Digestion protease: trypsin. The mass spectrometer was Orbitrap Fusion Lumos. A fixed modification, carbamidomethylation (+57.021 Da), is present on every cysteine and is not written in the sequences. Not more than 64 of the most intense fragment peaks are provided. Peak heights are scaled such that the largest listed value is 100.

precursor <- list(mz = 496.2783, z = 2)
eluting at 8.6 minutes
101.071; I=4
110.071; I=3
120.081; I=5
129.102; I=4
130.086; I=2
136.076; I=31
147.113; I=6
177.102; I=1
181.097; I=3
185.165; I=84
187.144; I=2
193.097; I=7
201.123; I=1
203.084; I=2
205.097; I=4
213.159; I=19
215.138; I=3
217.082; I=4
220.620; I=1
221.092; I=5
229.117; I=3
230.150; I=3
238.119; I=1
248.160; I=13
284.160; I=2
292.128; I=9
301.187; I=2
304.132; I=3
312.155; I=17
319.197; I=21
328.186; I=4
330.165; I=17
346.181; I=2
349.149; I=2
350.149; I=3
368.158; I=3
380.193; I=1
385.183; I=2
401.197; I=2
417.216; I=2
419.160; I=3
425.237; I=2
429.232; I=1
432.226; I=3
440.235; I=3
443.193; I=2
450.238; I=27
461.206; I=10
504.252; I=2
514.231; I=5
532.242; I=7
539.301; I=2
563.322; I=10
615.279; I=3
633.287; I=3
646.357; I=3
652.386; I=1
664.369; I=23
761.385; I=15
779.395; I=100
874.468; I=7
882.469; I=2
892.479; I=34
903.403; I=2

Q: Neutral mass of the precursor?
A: Neutral mass = 2 × (m/z − 1.00728) = 990.542 Da.

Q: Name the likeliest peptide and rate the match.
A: VLDTIMATK, 99%

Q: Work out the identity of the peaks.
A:
147.11	y1
248.16	y2
319.20	y3
450.24	y4
563.32	y5
664.37	y6
779.40	y7
892.48	y8
213.16	b2
328.19	b3
429.23	b4
129.10	y1-H2O
130.09	y1-NH3
230.15	y2-H2O
301.19	y3-H2O
432.23	y4-H2O
646.36	y6-H2O
761.39	y7-H2O
874.47	y8-H2O
185.17	a2
187.14	internal TI-CO
201.12	internal LD-CO
203.08	internal MA
215.14	internal TI
217.08	internal DT
229.12	internal LD
304.13	internal MAT
312.16	internal LDT-H2O
330.17	internal LDT
346.18	internal TIM
417.22	internal TIMA
461.21	internal DTIM

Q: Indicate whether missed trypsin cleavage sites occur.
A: Missed sites: 0.

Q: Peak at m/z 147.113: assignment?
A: The ion at m/z 147.113 is y1, corresponding to the last residue (K), charge 1+.

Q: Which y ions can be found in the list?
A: y1, y2, y3, y4, y5, y6, y7 and y8.